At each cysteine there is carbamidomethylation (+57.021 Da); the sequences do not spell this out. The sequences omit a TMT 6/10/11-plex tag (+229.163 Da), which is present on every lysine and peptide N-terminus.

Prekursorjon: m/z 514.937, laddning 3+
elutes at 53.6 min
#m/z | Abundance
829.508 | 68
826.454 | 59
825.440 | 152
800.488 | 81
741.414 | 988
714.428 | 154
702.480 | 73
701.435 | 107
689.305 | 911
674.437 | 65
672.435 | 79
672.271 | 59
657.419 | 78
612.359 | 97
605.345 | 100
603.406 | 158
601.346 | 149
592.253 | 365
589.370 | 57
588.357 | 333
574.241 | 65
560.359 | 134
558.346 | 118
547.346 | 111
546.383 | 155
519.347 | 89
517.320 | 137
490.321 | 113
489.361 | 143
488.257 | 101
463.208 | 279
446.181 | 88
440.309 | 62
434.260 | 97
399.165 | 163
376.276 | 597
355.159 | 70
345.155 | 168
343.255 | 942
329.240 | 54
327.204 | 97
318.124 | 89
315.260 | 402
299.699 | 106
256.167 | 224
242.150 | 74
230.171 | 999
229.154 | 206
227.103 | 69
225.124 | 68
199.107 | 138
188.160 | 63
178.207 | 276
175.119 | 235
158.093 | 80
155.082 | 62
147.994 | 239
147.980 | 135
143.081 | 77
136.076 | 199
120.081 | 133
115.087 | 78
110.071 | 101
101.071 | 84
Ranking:
- LPWDIPEQCR, 99%
Modifications: only the fixed ones
Protein: Carnitine O-palmitoyltransferase 1, muscle isoform (Cpt1b, Q924X2)
Residues: 518-527
Measured neutral mass: 1541.789 Da
Stretches of unproven order: W3-D4, Q8-C9
Assignments: 175.12 = y(1), 463.21 = y(3), 592.25 = y(4), 689.31 = y(5), 345.16 = y(5)^2, 343.26 = b(1), 440.31 = b(2), 741.41 = b(4), 158.09 = y(1)-NH3, 318.12 = y(2)-NH3, 446.18 = y(3)-NH3, 574.24 = y(4)-H2O, 672.27 = y(5)-NH3, 315.26 = a(1), 355.16 = internal PEQ, 399.17 = internal PWD, 101.07 = Q immonium, 230.17 = whole tag

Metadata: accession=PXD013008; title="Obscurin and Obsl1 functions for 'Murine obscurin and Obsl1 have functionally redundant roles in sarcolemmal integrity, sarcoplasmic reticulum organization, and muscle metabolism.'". Source organism: Mus musculus. Sample conditions: run type: fraction series; material: soleus muscle. Enzymatic digestion was performed using trypsin. The measurements used LTQ Orbitrap Elite as the mass spectrometer and HCD for fragmentation.